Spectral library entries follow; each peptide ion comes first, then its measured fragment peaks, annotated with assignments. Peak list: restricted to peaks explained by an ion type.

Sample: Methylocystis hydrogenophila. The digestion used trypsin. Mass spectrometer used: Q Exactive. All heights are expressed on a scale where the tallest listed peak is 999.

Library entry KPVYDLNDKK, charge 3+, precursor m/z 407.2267
86.097	878	imm(L/I)
88.040	174	imm(D)
129.102	999	y1-H2O+
129.594	256	y2-NH3++
130.086	245	y1-NH3+
136.076	422	imm(Y)
138.108	132	y2++
147.113	505	y1+
169.133	738	internal PV-CO
197.128	408	internal PV
226.155	242	b2+
244.129	119	y4-NH3++
275.207	356	y2+
309.184	176	y5++
325.223	199	b3+
390.235	197	y3+
401.554	120	precursor-NH3+++
475.220	191	internal PVYD
487.254	167	y4-NH3+
488.287	115	b4+
504.277	395	y4+
546.289	344	y9++
586.289	196	b5-NH3+
603.314	502	b5+
617.363	171	y5+
732.388	160	y6+
895.451	495	y7+
994.514	141	y8+
Estimated probability: 99%

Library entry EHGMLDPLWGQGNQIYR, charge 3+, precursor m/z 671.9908
159.092	956	imm(W)
175.119	146	y1+
249.098	89	b2-H2O+
267.109	115	b2+
324.131	57	b3+
338.182	185	y2+
390.670	67	b7++
437.159	66	b4-H2O+
451.268	97	y3+
455.170	68	b4+
552.765	141	y9-NH3++
561.277	67	y9++
568.256	112	b5+
579.325	57	y4+
665.271	402	b6-H2O+
683.281	435	b6+
693.369	102	y5+
750.390	520	y6+
780.333	196	b7+
865.422	109	y15-H2O++
875.402	122	b8-H2O+
878.448	234	y7+
893.418	533	b8+
918.443	159	y8-NH3+
935.469	999	y8+
1104.522	59	y9-NH3+
1121.548	449	y9+
Estimated probability: 99%

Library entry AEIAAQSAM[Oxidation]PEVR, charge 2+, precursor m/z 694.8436
143.082	96	internal AA
157.134	85	internal IA-CO
173.092	260	a2+
175.119	291	y1+
185.128	176	internal IA
200.103	100	internal AQ
201.087	999	b2+
274.187	168	y2+
286.175	128	a3+
296.161	86	b3-H2O+
314.171	717	b3+
385.208	370	b4+
428.249	114	a5+
456.245	160	b5+
500.283	639	y4+
647.318	247	y5+
654.359	128	y6-CH4SO+
718.355	308	y6+
741.389	354	y7-CH4SO+
805.387	813	y7+
869.449	293	y8-CH4SO+
915.443	86	y8-H2O+
916.421	112	y8-NH3+
933.447	547	y8+
940.485	347	y9-CH4SO+
1004.481	652	y9+
1011.522	262	y10-CH4SO+
1075.520	531	y10+
1188.605	88	y11+
Estimated probability: 99%

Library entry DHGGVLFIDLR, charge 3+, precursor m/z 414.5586
86.097	743	imm(L/I)
110.072	33	imm(H)
120.081	999	imm(F)
158.092	52	y1-NH3+
175.119	194	y1+
201.123	90	internal ID-CO
225.099	24	a2+
229.119	49	internal ID
233.165	99	internal LF-CO
253.093	161	b2+
258.661	28	y4++
261.159	22	internal LF
271.176	53	y2-NH3+
288.203	848	y2+
310.115	51	b3+
367.136	208	b4+
403.230	408	y3+
438.210	183	a5+
448.194	36	b5-H2O+
466.205	511	b5+
516.314	303	y4+
551.296	59	a6+
561.277	33	b6-H2O+
579.289	354	b6+
663.382	240	y5+
698.363	29	a7+
726.355	85	b7+
Estimated probability: 99%

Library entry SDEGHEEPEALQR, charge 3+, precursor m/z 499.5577
110.072	332	imm(H)
175.071	406	a2+
175.119	352	y1+
195.088	130	internal GH
199.108	139	internal EP-CO
203.066	416	b2+
227.102	165	internal EP
286.151	110	y2-NH3+
303.178	316	y2+
306.118	93	internal EGH-H2O
324.130	195	internal EGH
357.201	279	y6++
416.261	422	y3+
441.170	87	b8++
453.173	211	internal EGHE
487.299	999	y4+
526.190	92	b5+
554.774	135	y9++
574.282	86	y10-H2O++
598.332	198	y5-H2O+
616.342	392	y5+
638.799	156	y11-H2O++
647.807	211	y11++
655.231	161	b6+
705.318	199	y12++
713.394	631	y6+
766.262	109	b7-H2O+
784.275	490	b7+
842.439	175	y7+
953.476	85	y8-H2O+
971.481	221	y8+
Estimated probability: 99%